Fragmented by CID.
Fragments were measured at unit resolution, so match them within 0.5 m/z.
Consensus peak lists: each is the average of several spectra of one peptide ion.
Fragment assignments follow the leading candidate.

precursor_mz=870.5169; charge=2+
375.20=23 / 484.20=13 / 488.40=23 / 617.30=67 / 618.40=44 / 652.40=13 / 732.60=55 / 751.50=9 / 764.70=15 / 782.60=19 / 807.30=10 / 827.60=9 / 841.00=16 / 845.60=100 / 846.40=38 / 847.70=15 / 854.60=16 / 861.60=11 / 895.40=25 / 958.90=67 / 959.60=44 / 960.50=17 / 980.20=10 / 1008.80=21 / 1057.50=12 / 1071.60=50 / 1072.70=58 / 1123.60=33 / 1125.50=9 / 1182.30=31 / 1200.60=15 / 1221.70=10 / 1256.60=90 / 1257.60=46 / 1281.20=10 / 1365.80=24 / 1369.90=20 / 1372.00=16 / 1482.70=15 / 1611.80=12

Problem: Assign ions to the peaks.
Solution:
* 375.20 = y3 +VTR
* 488.40 = y4 +I
* 617.30 = y5 +E
* 732.60 = y6 +D
* 845.60 = y7 +L
* 958.90 = y8 +L
* 1071.60 = y9 +L
* 1256.60 = y11 +GQ
* 1369.90 = y12 +L
* 1482.70 = y13 +L
* 1611.80 = y14 +E
* 484.20 = b4
* 782.60 = b7 +GQL
* 895.40 = b8 +L
* 1008.80 = b9 +L
* 1123.60 = b10 +D
* 1365.80 = b12 +EI
* 827.60 = y7-H2O
* 652.40 = b6-NH3
* 764.70 = b7-H2O
* 861.60 = parent-H2O 2+
* 846.40 = y7 M+1
* 1257.60 = y11 M+1

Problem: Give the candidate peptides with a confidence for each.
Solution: KELLGQLLLDEIVTR (prob. 99%)

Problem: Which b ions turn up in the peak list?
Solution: b4, b7, b8, b9, b10 and b12.

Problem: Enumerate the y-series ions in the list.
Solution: y3, y4, y5, y6, y7, y8, y9, y11, y12, y13 and y14.

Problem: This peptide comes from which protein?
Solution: Coenzyme A biosynthesis bifunctional protein CoaBC (coaBC, P0ABQ0), residues 385 to 399.